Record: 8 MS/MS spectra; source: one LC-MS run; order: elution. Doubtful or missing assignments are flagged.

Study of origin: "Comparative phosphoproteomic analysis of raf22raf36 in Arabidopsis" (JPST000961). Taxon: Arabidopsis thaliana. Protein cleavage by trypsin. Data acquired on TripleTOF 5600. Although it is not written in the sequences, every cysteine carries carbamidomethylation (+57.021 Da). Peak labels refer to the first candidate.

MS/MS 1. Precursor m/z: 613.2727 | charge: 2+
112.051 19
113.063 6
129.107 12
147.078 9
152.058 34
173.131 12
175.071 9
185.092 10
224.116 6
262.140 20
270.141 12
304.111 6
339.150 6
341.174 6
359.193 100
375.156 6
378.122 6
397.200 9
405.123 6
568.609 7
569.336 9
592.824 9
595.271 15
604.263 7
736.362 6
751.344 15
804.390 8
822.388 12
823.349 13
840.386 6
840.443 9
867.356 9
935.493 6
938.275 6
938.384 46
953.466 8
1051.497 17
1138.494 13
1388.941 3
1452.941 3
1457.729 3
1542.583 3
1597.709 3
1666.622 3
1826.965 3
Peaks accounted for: 262.140 y_2+, 359.193 y_3+, 569.336 y_5+, 823.349 y_7+, 938.384 y_8+, 1051.497 y_9+, 1138.494 y_10+, 175.071 b_2+, 867.356 b_8+, 341.174 y_3-H2O+, 840.386 y_8-H3PO4+, 953.466 y_9-H3PO4+, 270.141 b_3-H2O+, 147.078 a_2+, 604.263 precursor-H2O++
Peptide call: SSLDSS[Phospho]PIPDK - very likely; else SSLDS[Phospho]SPIPDK - long shot
Same sequence; the site is what is uncertain.

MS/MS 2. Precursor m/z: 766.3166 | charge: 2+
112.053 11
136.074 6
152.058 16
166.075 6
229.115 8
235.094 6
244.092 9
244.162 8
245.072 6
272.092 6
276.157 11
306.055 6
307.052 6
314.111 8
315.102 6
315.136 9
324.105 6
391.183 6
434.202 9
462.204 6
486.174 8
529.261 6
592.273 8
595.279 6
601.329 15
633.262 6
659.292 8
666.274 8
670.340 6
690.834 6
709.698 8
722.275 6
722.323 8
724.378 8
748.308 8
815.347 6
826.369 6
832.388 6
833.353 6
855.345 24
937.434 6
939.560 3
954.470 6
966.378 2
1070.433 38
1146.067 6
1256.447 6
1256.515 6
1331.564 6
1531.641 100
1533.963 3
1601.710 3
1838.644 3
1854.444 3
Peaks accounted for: 276.157 y_2+, 391.183 y_3+, 601.329 y_5+, 855.345 y_7+, 1070.433 y_9+, 1331.564 y_11+, 666.274 y_11++, 315.136 b_3+, 462.204 b_4+, 1256.515 b_11+, 670.340 y_6-H3PO4+, 966.378 y_8-NH3+, 722.275 y_12-NH3++, 659.292 b_6-H2O+, 833.353 b_8-H3PO4+, 434.202 a_4+, 1531.641 precursor+
Peptide call: AENFSQSS[Phospho]PIDEK - very likely; else AENFSQS[Phospho]SPIDEK - long shot
Same sequence; the site is what is uncertain.

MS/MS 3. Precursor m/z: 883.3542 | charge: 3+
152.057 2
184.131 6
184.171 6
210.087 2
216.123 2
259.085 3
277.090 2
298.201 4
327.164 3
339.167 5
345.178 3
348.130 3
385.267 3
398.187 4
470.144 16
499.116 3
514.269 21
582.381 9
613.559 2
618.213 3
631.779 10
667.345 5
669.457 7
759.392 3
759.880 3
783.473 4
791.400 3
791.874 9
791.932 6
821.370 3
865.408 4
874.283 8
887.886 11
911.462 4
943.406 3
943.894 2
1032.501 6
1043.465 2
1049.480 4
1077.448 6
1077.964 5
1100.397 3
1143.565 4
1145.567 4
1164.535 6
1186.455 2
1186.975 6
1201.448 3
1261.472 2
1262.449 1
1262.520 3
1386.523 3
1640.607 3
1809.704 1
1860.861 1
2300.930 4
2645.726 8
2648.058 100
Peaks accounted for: 514.269 y_5+, 911.462 y_8+, 1262.520 y_11+, 631.779 y_11++, 887.886 y_16++, 1077.448 y_19++, 2300.930 y_20+, 1186.455 y_21++, 277.090 b_2+, 348.130 b_3+, 874.283 b_7+, 1100.397 b_9+, 1201.448 b_10+, 1386.523 b_12+, 1164.535 y_11-H3PO4+, 943.406 y_17-H2O++, 943.894 y_17-NH3++, 259.085 b_2-H2O+, 2648.058 precursor+, 398.187 internal PYH, 1077.964 y_19++ isotope, 1186.975 y_21++ isotope
Peptide call: M[Oxidation]EAM[Oxidation]SYEPETNAPSS[Phospho]PYHPAGNR - likely; else M[Oxidation]EAM[Oxidation]SYEPETNAPS[Phospho]SPYHPAGNR - long shot
Same sequence; the site is what is uncertain.

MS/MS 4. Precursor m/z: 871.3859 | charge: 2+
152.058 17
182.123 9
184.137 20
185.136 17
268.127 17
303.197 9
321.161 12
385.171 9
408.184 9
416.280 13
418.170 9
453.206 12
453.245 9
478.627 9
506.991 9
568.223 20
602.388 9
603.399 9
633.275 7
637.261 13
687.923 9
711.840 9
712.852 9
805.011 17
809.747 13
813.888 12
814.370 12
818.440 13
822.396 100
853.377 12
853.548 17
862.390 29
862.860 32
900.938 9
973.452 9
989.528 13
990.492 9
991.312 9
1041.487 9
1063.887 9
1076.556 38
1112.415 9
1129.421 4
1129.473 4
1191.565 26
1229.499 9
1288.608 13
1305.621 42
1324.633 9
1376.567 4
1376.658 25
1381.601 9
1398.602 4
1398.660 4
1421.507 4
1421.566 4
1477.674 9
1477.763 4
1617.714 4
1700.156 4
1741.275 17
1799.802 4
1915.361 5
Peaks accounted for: 303.197 y_3+, 416.280 y_4+, 602.388 y_6+, 818.440 y_8+, 989.528 y_10+, 1076.556 y_11+, 1191.565 y_12+, 1305.621 y_13+, 1376.658 y_14+, 1477.674 y_15+, 1288.608 y_13-NH3+, 268.127 b_3-H3PO4+, 453.206 b_5-H3PO4+, 568.223 b_6-H3PO4+, 1129.421 b_12-H3PO4+, 1421.566 b_14-H2O+, 1398.602 b_15-H3PO4+, 822.396 precursor-H3PO4++, 862.390 precursor-H2O++, 862.860 precursor-NH3++
Peptide call: S[Phospho]PTANDSNGSESVIGVK - near certain

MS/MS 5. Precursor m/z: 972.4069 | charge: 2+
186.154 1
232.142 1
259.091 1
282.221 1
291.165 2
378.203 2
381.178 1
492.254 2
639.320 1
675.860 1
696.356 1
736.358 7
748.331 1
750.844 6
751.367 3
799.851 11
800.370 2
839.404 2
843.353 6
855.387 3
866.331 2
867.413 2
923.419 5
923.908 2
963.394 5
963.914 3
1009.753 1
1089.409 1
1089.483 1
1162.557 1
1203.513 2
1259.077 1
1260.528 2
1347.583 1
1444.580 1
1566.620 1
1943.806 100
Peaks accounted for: 291.165 y_3+, 378.203 y_4+, 492.254 y_5+, 639.320 y_6+, 736.358 y_7+, 1089.483 y_10+, 1203.513 y_12+, 1260.528 y_13+, 1347.583 y_14+, 1444.580 y_15+, 799.851 y_17++, 843.353 y_18++, 259.091 b_2+, 855.387 b_10+, 1566.620 b_16+, 1162.557 y_13-H3PO4+, 750.844 y_17-H3PO4++, 923.419 precursor-H3PO4++, 963.394 precursor-H2O++, 963.914 precursor-NH3++, 1943.806 precursor+, 923.908 precursor-H3PO4++ isotope
Peptide call: EESPGPSGGGSVS[Phospho]PFNSSGK - likely; else EESPGPSGGGS[Phospho]VSPFNSSGK - long shot
Same sequence; the site is what is uncertain.

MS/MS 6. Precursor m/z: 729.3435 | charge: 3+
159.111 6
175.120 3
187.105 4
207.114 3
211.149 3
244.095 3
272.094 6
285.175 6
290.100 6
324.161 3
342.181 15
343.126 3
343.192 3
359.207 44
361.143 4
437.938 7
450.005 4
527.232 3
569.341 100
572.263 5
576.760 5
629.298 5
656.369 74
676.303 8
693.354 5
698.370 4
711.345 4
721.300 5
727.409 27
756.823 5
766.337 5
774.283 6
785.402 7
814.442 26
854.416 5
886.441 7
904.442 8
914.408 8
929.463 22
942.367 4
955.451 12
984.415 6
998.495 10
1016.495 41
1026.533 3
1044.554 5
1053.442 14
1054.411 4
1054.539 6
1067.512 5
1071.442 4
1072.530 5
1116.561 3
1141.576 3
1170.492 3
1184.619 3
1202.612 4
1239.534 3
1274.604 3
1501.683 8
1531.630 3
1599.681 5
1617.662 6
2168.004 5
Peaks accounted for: 175.120 y_1+, 359.207 y_3+, 569.341 y_5+, 285.175 y_5++, 656.369 y_6+, 727.409 y_7+, 814.442 y_8+, 929.463 y_9+, 1016.495 y_10+, 1202.612 y_12+, 774.283 b_6+, 984.415 b_8+, 1071.442 b_9+, 1170.492 b_10+, 1617.662 b_15+, 914.408 b_17++, 342.181 y_3-NH3+, 998.495 y_10-H2O+, 1184.619 y_12-H2O+, 698.370 y_14-NH3++, 676.303 b_6-H3PO4+, 886.441 b_8-H3PO4+, 1053.442 b_9-H2O+, 1054.411 b_9-NH3+, 527.232 b_9-H2O++, 1072.530 b_10-H3PO4+, 576.760 b_10-H2O++, 1239.534 b_11-H2O+, 1274.604 b_12-H3PO4+, 721.300 b_13-H2O++, 756.823 b_14-H2O++, 1599.681 b_15-H2O+, 159.111 internal SV-CO, 187.105 internal SV, 290.100 internal SDS
Peptide call: TS[Phospho]SFRDPLSVSDSASPIPSR - toss-up; else T[Phospho]SSFRDPLSVSDSASPIPSR - long shot; else TSS[Phospho]FRDPLSVSDSASPIPSR - long shot
Same sequence; the site is what is uncertain.

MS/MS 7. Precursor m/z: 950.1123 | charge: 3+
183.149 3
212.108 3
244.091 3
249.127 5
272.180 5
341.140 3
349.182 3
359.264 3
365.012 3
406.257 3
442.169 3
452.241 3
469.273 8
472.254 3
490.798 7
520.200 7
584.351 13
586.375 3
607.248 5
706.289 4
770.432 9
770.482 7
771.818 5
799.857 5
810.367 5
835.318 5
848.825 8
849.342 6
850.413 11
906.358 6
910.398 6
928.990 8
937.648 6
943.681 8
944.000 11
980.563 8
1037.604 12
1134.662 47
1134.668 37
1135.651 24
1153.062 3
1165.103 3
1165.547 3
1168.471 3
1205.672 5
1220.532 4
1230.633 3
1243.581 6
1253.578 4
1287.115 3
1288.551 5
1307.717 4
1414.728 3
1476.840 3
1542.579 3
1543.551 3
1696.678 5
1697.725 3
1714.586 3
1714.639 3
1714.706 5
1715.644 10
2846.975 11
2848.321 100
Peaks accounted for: 272.180 y_2+, 584.351 y_5+, 770.432 y_7+, 980.563 y_9+, 490.798 y_9++, 1037.604 y_10+, 1134.662 y_11+, 1205.672 y_12+, 1476.840 y_15+, 1165.103 y_23++, 520.200 b_4+, 607.248 b_5+, 1542.579 b_14+, 771.818 b_14++, 1714.639 b_16+, 906.358 b_17++, 1168.471 b_23++, 1220.532 y_24-NH3++, 1696.678 b_16-H2O+, 848.825 b_16-H2O++, 849.342 b_16-NH3++, 249.127 a_2+, 2848.321 precursor+, 1135.651 y_11+ isotope
Peptide call: FEDQSETSSS[Phospho]HGGITAPGPISVAQLPR - long shot; else FEDQSETSS[Phospho]SHGGITAPGPISVAQLPR - long shot; else FEDQSETS[Phospho]SSHGGITAPGPISVAQLPR - long shot; else FEDQSET[Phospho]SSSHGGITAPGPISVAQLPR - long shot
Same sequence; the site is what is uncertain.

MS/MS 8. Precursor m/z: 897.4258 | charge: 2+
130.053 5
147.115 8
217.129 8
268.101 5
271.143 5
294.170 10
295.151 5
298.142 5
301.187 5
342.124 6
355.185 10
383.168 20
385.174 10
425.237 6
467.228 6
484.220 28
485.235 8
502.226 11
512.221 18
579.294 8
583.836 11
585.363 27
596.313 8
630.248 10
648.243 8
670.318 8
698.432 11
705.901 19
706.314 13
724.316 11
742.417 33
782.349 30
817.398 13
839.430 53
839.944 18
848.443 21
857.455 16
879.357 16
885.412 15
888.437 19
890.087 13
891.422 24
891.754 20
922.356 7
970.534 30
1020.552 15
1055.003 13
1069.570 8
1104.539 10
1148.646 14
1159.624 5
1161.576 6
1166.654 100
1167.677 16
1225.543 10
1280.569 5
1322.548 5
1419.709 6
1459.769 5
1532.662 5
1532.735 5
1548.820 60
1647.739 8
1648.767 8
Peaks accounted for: 147.115 y_1+, 742.417 y_6+, 857.455 y_7+, 970.534 y_8+, 1069.570 y_9+, 1166.654 y_10+, 583.836 y_10++, 705.901 y_12++, 130.053 b_1+, 1322.548 b_11+, 1532.735 b_13+, 1647.739 b_14+, 1148.646 y_10-H2O+, 383.168 b_4-H3PO4+, 839.430 b_8-H3PO4+, 848.443 precursor-H3PO4++, 888.437 precursor-H2O++, 425.237 internal PVLD, 1648.767 b_14+ isotope
Peptide call: [Acetyl]-SSS[Phospho]PFPVLDNRPIDK - toss-up; else [Acetyl]-S[Phospho]SSPFPVLDNRPIDK - long shot; else [Acetyl]-SS[Phospho]SPFPVLDNRPIDK - long shot
Same sequence; the site is what is uncertain.